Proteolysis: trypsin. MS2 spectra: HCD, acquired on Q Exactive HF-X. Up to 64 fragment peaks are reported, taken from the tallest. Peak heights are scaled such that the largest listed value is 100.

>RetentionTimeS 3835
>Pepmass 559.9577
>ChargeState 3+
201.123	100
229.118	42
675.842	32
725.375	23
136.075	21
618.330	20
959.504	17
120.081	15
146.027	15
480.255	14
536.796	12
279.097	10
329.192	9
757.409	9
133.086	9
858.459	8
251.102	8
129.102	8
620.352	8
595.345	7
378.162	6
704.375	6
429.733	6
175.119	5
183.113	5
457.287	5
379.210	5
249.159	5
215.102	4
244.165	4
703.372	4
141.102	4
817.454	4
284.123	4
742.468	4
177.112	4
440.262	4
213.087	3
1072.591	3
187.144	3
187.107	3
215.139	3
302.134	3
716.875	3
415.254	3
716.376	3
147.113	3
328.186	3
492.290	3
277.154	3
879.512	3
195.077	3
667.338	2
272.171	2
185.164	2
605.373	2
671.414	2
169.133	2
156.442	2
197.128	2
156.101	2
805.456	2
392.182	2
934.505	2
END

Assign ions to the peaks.
136.075 is immonium Y; 175.119 is y1; 187.107 is int VD-CO; 187.144 is int IT-CO; 197.128 is int IT-H2O; 201.123 is a2; 215.102 is int VD; 215.139 is int IT; 229.118 is b2; 249.159 is int YI-CO; 251.102 is int DY-CO; 272.171 is y2; 277.154 is int YI; 279.097 is int DY; 328.186 is b3; 329.192 is y3; 379.210 is y6^2; 392.182 is int DYI; 429.733 is y7^2; 440.262 is y4-NH3; 457.287 is y4; 480.255 is y8^2; 536.796 is y9^2; 618.330 is y10^2; 620.352 is y5; 675.842 is y11^2; 716.376 is y12-H2O^2; 716.875 is y12-H2O^2 13C; 725.375 is y12^2; 757.409 is y6; 858.459 is y7; 959.504 is y8; 1072.591 is y9

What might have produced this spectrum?
1. DLVDYITTHYKGPR - very strong
Probably co-isolated: LVHAALAEELGGPVHALAIQAR (4+), giving 492.290 is b5; 605.373 is b6; 671.414 is y6; 805.456 is b8; 879.512 is y8